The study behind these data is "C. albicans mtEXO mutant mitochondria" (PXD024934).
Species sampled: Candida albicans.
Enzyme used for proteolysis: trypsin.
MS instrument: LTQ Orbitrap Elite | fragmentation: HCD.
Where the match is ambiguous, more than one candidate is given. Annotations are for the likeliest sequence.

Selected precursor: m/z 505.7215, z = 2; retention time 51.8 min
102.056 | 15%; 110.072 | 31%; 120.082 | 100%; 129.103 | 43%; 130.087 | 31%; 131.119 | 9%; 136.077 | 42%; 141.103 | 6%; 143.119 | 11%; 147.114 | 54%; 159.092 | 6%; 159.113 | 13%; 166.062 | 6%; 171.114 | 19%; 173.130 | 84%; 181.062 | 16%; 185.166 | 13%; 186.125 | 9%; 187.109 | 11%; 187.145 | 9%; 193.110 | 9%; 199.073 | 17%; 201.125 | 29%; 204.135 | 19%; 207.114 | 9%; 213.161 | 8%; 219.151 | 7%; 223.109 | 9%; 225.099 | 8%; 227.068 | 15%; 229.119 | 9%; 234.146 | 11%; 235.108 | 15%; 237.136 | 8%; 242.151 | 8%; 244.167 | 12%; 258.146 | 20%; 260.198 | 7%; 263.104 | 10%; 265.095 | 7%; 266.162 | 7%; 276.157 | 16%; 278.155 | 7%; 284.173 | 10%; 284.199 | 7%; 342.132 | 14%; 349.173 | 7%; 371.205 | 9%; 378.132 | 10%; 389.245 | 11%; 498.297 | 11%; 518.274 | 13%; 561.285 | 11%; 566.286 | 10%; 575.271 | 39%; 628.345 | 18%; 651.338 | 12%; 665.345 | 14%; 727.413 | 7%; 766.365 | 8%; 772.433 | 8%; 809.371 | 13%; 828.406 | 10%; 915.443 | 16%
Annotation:
147.114: y1 +K
276.157: y2 +E
389.245: y3 +L
651.338: y5 +FD
766.365: y6 +D
129.103: y1-H2O
130.087: y1-NH3
258.146: y2-H2O
227.068: b2-H2O
102.056: a1
378.132: int(DDF)
120.082: imm. F
Best match: EDDFDLEK
Estimated confidence: near certain
Modified residues: none | Molecular formula: C43H63N9O19 | Precursor mass error: +4.4 ppm | Backbone bonds with an ion: 5 of 7 | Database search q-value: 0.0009 | Residues the ladder does not order: E1-D2, F4-D5